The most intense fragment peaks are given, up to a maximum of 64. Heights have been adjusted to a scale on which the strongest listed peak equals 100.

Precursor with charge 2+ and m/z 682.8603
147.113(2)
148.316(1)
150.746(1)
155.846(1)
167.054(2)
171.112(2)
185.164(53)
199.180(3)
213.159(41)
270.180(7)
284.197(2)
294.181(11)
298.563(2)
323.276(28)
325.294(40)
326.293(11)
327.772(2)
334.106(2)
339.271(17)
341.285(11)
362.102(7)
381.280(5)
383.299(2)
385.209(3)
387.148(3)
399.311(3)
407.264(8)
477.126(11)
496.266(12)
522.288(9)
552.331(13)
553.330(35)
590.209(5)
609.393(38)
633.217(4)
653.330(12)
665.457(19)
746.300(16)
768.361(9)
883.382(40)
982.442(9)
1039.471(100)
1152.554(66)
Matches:
#1 VLLGVDDMDIFK	weak
#2 VILGVDDMDIFK	weak
Leucine and isoleucine cannot be told apart here.
Measured neutral mass: 1363.706 Da
Identified fragments, taking the likeliest candidate:
147.113(2) = y1
148.316(1) = unassigned
150.746(1) = unassigned
155.846(1) = unassigned
167.054(2) = unassigned
171.112(2) = int LG
185.164(53) = a2
199.180(3) = unassigned
213.159(41) = b2
270.180(7) = int LGV
284.197(2) = int LLG
294.181(11) = y2
298.563(2) = unassigned
323.276(28) = unassigned
325.294(40) = unassigned
326.293(11) = unassigned
327.772(2) = unassigned
334.106(2) = unassigned
339.271(17) = unassigned
341.285(11) = unassigned
362.102(7) = int DDM
381.280(5) = unassigned
383.299(2) = unassigned
385.209(3) = int LGVD
387.148(3) = int GVDD
399.311(3) = unassigned
407.264(8) = y3
477.126(11) = int DDMD
496.266(12) = unassigned
522.288(9) = y4
552.331(13) = unassigned
553.330(35) = unassigned
590.209(5) = unassigned
609.393(38) = unassigned
633.217(4) = unassigned
653.330(12) = y5
665.457(19) = unassigned
746.300(16) = unassigned
768.361(9) = y6
883.382(40) = y7
982.442(9) = y8
1039.471(100) = y9
1152.554(66) = y10

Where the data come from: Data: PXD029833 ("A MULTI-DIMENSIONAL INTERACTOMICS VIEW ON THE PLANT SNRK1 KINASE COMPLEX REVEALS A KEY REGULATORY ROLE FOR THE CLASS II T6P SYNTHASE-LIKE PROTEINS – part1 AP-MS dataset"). The material is from Arabidopsis thaliana. Peptides were produced with trypsin as the protease.